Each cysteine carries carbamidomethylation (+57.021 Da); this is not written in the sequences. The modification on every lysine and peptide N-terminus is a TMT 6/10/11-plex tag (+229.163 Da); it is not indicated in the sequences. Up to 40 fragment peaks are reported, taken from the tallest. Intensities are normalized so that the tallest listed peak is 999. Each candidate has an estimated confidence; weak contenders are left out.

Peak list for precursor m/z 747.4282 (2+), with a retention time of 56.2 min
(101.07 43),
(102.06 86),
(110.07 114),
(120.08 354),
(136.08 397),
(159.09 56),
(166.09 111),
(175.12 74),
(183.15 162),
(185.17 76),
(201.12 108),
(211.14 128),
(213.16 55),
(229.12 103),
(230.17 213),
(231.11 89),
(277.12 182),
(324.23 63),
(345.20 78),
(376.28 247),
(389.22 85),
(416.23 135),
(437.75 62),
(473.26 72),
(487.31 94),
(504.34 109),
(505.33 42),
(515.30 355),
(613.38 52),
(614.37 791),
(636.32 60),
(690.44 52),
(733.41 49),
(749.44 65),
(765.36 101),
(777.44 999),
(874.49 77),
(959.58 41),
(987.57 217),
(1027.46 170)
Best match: DAVVYPILVEF
Reliability: 0.99
Mods: only the fixed ones | Formula: C70[13C]4H113N12[15N]O19 | Bonds covered: 8 of 10 | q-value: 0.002 | Taxon: Homo sapiens | Observed mass: 1492.842 Da | Cleavage: one end was not made by the enzyme | Stretches of unproven order: L8-E10
Fragment ions: 777.44 (b5+); 614.37 (b4+); 136.08 (imm. Y); 515.30 (b3+); 120.08 (imm. F); 987.57 (b7+); 230.17 (cleaved tag); 277.12 (y2-H2O+); 183.15 (int PI-CO); 416.23 (b2+); 211.14 (int PI); 166.09 (y1+); 201.12 (int VE-CO); 229.12 (int VE); 487.31 (a3+); 102.06 (imm. E); 345.20 (b1+); 874.49 (b6+); 185.17 (int LV-CO); 749.44 (a5+); 324.23 (int PIL); 213.16 (int LV); 959.58 (a7+)

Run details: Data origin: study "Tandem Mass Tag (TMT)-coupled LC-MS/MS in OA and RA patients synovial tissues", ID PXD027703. Species sampled: Homo sapiens. Conditions of this sample: run type: fraction series; material: synovial tissue; mixed groups: rheumatoid arthritis pools and osteoarthritis pools; extract: high pH reversed-phase peptide fraction. The peptides come from proteins digested with trypsin. Measured on Q Exactive (HCD).